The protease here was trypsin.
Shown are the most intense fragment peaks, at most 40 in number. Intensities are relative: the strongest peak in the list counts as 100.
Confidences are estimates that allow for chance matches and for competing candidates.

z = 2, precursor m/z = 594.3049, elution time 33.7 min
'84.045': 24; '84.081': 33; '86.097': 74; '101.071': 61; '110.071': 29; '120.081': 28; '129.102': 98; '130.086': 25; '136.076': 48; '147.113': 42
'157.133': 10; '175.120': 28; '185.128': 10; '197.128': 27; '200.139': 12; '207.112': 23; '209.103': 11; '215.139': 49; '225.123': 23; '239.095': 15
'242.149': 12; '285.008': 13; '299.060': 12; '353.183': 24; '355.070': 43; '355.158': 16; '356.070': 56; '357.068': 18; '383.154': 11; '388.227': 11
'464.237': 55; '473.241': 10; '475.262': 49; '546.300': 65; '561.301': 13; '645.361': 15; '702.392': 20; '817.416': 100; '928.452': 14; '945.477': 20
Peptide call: ELQN(+0.98)GVASAAAR, 99%
Modified residues: deamidation on N4
Elemental formula: C48H82N16O19
Mass error: +0.9 ppm
Backbone bonds with an ion: 8 of 11
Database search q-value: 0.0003
Precursor neutral mass: 1186.595 Da
Order taken from the database: E1-L2
Assignments:
'84.045': 24 [imm(E-H2O)]; '84.081': 33 [unknown]; '86.097': 74 [imm(L/I)]; '101.071': 61 [imm(Q)]; '110.071': 29 [unknown]; '120.081': 28 [unknown]; '129.102': 98 [unknown]; '130.086': 25 [unknown]; '136.076': 48 [unknown]; '147.113': 42 [unknown]
'157.133': 10 [unknown]; '175.120': 28 [y1]; '185.128': 10 [unknown]; '197.128': 27 [unknown]; '200.139': 12 [unknown]; '207.112': 23 [unknown]; '209.103': 11 [unknown]; '215.139': 49 [a2]; '225.123': 23 [b2-H2O]; '239.095': 15 [unknown]
'242.149': 12 [internal LQ]; '285.008': 13 [unknown]; '299.060': 12 [unknown]; '353.183': 24 [b3-H2O]; '355.070': 43 [unknown]; '355.158': 16 [unknown]; '356.070': 56 [unknown]; '357.068': 18 [unknown]; '383.154': 11 [unknown]; '388.227': 11 [y4]
'464.237': 55 [y10-H2O²⁺]; '473.241': 10 [y10²⁺]; '475.262': 49 [y5]; '546.300': 65 [y6]; '561.301': 13 [unknown]; '645.361': 15 [y7]; '702.392': 20 [y8]; '817.416': 100 [y9]; '928.452': 14 [y10-NH3]; '945.477': 20 [y10]